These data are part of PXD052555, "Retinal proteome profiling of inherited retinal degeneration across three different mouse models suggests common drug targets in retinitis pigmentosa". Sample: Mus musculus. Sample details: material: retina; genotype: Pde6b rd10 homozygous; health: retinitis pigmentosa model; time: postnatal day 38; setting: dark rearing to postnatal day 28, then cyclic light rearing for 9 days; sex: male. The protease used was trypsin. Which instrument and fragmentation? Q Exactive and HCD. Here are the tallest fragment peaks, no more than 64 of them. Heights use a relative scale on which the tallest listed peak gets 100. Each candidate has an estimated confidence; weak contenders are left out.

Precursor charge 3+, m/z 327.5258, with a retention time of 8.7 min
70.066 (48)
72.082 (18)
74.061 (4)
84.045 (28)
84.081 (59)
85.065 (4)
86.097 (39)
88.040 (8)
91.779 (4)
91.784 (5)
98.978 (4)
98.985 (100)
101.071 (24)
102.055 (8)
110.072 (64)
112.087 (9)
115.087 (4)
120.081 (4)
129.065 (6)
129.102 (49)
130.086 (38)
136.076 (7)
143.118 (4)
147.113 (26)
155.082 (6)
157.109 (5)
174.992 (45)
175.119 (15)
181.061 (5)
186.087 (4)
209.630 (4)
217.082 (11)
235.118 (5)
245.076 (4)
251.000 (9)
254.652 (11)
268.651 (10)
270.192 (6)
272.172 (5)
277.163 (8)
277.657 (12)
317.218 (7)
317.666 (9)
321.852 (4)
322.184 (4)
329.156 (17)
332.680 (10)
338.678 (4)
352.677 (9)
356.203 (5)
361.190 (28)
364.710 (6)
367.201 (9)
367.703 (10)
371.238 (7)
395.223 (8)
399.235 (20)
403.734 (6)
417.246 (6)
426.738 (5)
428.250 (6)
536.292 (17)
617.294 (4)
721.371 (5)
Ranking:
#1 RLEHQGIK [near certain]
Calculated monoisotopic mass: 979.5563 Da
Share of listed intensity explained: 52%
Cleavages seen: 6 of 7
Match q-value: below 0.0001
Source protein: Vacuolar protein sorting-associated protein 26B (Vps26b, Q8C0E2)
Organism: Mus musculus
Annotated peaks: 147.113 [y1]; 74.061 [y1(2+)]; 317.218 [y3]; 270.192 [b2]; 399.235 [b3]; 536.292 [b4]; 268.651 [b4(2+)]; 332.680 [b5(2+)]; 721.371 [b6]; 361.190 [b6(2+)]; 129.102 [y1-18]; 130.086 [y1-17]; 428.250 [y4-17]; 403.734 [y7-18(2+)]; 352.677 [b6-17(2+)]; 371.238 [a3]; 321.852 [precursor-17(3+)]; 84.045 [imm E-18]; 84.081 [imm K-17]; 86.097 [imm L/I]; 101.071 [imm Q]; 102.055 [imm E]; 110.072 [imm H]; 112.087 [imm R-17]; 322.184 [precursor-17(3+)+i]